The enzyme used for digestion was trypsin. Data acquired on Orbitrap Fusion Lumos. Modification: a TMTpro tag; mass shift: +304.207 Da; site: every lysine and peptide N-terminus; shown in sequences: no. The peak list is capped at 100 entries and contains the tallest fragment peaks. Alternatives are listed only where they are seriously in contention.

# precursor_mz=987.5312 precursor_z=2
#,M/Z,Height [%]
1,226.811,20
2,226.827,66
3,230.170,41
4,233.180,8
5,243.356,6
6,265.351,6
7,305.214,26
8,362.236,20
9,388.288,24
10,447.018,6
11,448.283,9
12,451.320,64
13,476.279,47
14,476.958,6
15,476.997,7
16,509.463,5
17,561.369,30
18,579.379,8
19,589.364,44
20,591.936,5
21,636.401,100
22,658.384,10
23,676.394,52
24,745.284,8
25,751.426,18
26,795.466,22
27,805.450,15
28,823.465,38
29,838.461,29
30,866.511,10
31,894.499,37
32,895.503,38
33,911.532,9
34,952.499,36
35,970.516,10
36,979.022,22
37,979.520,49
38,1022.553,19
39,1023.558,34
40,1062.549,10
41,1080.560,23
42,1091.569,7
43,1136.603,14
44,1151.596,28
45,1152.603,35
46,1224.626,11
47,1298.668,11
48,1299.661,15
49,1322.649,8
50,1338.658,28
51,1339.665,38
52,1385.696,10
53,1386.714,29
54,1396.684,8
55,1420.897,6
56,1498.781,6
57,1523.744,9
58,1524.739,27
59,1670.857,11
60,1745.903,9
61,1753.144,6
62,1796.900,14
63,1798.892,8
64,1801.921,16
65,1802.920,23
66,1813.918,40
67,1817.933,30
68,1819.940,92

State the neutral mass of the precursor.
The expression (m/z − 1.00728) × 2 evaluates to 1973.048 Da.

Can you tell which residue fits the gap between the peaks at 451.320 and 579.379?
For a gap of 128.059, the match is glutamine (Q), with residue mass 128.059.

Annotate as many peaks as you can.
451.320 -> y1 +K, 579.379 -> y2 +Q, 636.401 -> y3 +G, 751.426 -> y4 +D, 838.461 -> y5 +S, 952.499 -> y6 +N, 1080.560 -> y7 +Q, 1151.596 -> y8 +A, 1298.668 -> y9 +F, 1385.696 -> y10 +S, 1498.781 -> y11 +L, 362.236 -> b1 +G, 476.279 -> b2 +N, 589.364 -> b3 +L, 676.394 -> b4 +S, 823.465 -> b5 +F, 894.499 -> b6 +A, 1022.553 -> b7 +Q, 1136.603 -> b8 +N, 1338.658 -> b10 +SD, 1523.744 -> b12 +GQ, 1062.549 -> y7-H2O, 658.384 -> b4-H2O, 805.450 -> b5-H2O, 448.283 -> a2, 561.369 -> a3, 795.466 -> a5, 866.511 -> a6, 979.022 -> prec-NH3 2+, 305.214 -> intact tag, 895.503 -> b6 M+1, 979.520 -> prec-NH3 2+ M+1, 1152.603 -> y8 M+1, 1299.661 -> y9 M+1, 1339.665 -> b10 M+1

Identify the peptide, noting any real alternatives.
GNLSFAQNSDGQK
Reliability: 0.99